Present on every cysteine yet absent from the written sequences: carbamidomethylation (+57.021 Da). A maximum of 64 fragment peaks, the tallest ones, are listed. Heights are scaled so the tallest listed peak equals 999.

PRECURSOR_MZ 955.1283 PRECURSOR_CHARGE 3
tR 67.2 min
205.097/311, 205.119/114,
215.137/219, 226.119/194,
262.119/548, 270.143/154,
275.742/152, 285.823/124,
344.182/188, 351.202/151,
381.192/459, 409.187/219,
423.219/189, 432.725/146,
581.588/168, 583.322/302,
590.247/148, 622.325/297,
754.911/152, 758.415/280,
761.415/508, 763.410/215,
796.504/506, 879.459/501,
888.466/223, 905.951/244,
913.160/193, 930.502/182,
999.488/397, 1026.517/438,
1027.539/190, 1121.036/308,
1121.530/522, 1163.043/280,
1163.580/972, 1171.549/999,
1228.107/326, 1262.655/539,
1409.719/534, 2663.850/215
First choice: GFGFITNESTGEDVFVHFSGIAAEGFK [0.99]
Mods: none | Molecular formula: C132H187N31O41 | Precursor error: +4.5 ppm | Intensity explained: 64% | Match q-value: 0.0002 | Precursor neutral mass: 2862.363 Da | Stretches of unproven order: G1-F2, N7-E8, S9-D13, S19-I21, A22-E24, G25-K27
Peak labels:
205.097/311 b2, 205.119/114 ?,
215.137/219 internal-IT, 226.119/194 ?,
262.119/548 b3, 270.143/154 ?,
275.742/152 ?, 285.823/124 ?,
344.182/188 ?, 351.202/151 y3,
381.192/459 a4, 409.187/219 b4,
423.219/189 ?, 432.725/146 ?,
581.588/168 ?, 583.322/302 ?,
590.247/148 ?, 622.325/297 y6,
754.911/152 y14++, 758.415/280 ?,
761.415/508 ?, 763.410/215 ?,
796.504/506 ?, 879.459/501 y9,
888.466/223 ?, 905.951/244 ?,
913.160/193 ?, 930.502/182 ?,
999.488/397 y19++, 1026.517/438 y10,
1027.539/190 ?, 1121.036/308 y21++,
1121.530/522 b21++, 1163.043/280 y22-NH3++,
1163.580/972 y11, 1171.549/999 y22++,
1228.107/326 y23++, 1262.655/539 y12,
1409.719/534 y13, 2663.850/215 ?

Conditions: The study's record names Anaerostipes caccae and Pseudoramibacter alactolyticus. The sample: material: cells; time: mid-exponential phase. Protein digestion was performed with trypsin. Acquired on Q Exactive with HCD.